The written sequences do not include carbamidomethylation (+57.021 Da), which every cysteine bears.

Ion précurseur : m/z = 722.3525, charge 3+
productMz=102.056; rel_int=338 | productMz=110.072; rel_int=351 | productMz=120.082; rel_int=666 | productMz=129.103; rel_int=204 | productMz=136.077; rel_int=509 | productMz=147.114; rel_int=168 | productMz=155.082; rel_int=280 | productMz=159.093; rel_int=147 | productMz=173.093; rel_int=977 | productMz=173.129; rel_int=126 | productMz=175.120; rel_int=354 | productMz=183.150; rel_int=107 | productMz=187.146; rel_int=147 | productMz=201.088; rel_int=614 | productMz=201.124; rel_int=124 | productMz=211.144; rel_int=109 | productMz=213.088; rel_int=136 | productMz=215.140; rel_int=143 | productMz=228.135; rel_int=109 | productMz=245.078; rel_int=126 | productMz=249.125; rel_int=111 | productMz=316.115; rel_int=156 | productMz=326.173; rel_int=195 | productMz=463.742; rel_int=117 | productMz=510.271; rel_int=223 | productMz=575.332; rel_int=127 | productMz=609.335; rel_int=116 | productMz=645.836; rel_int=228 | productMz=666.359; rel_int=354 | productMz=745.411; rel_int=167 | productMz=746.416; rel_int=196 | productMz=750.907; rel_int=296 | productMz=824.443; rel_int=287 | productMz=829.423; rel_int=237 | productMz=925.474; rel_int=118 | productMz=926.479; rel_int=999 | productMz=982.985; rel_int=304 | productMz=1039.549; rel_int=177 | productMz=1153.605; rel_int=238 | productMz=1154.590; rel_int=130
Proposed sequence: AEDSDFPIHNLPYGVFSTR
ID confidence: 99%
Elemental formula: C98H141N25O31; Precursor mass error: +6.1 ppm; Explained intensity: 77%; Bond coverage: 12 of 18; Residues the ladder does not order: A1-E2, S4-D5, P7-I8, N10-L11, F16-T18
Peak annotations:
E immonium	102.06
H immonium	110.07
F immonium	120.08
Y immonium	136.08
a2	173.09
y1	175.12
internal PI-CO	183.15
b2	201.09
internal PI	211.14
internal NL	228.14
internal ED	245.08
b3	316.12
y8++	463.74
y4	510.27
internal PIHNL	575.33
y5	609.34
y11++	645.84
y6	666.36
y13++	750.91
y14++	824.44
y7	829.42
y16++	925.47
y8	926.48
y17++	982.99
y10	1153.61

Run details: The sample is from Homo sapiens. The sample: method: Q Exactive, LC-MS/MS. Frag. method: HCD.